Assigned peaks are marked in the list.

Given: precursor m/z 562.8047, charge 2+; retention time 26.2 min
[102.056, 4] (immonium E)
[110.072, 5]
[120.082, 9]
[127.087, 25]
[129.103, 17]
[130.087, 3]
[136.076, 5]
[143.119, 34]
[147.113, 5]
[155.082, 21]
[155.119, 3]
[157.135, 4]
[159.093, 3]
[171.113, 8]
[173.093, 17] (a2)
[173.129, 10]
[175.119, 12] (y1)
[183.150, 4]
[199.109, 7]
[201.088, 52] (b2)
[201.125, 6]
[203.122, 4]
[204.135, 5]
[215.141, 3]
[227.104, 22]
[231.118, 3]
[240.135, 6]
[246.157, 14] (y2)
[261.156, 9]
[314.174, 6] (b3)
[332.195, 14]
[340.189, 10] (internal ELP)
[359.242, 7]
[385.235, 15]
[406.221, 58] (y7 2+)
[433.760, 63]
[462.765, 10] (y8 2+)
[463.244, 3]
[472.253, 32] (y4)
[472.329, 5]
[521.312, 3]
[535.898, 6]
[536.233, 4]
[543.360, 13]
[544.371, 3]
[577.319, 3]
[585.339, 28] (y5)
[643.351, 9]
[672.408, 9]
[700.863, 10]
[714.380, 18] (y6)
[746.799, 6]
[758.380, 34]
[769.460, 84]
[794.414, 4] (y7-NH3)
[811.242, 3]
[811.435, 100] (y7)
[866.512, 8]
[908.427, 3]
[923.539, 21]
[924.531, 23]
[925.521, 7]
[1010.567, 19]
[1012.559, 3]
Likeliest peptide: AELPELPEAR
Posterior probability: 99%
Theoretical neutral mass: 1123.5873 Da
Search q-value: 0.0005
Precursor neutral mass: 1123.595 Da
Residues the ladder does not order: A1-E2, P7-E8
Probable second peptide in the scan: LSGPPEAILAR [z=2] - b2 201.125, y3 359.242, y4 472.329, y5 543.360, y6 672.408, y7 769.460, y8 866.512, y9 923.539, y10 1010.567

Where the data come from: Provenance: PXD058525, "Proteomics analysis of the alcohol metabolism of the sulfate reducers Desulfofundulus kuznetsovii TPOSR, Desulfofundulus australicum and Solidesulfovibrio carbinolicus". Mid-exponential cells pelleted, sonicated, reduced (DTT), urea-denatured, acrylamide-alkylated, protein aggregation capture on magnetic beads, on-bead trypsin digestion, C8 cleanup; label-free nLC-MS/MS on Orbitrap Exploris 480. Sample details: material: cells; genotype: wild type; treatment: electron donor: methanol; dose: 20 mM; medium: sulfate basal medium with cobalt and vitamin B12; time: mid-exponential phase. The digesting enzyme was trypsin. Setup: Orbitrap Exploris 480, HCD.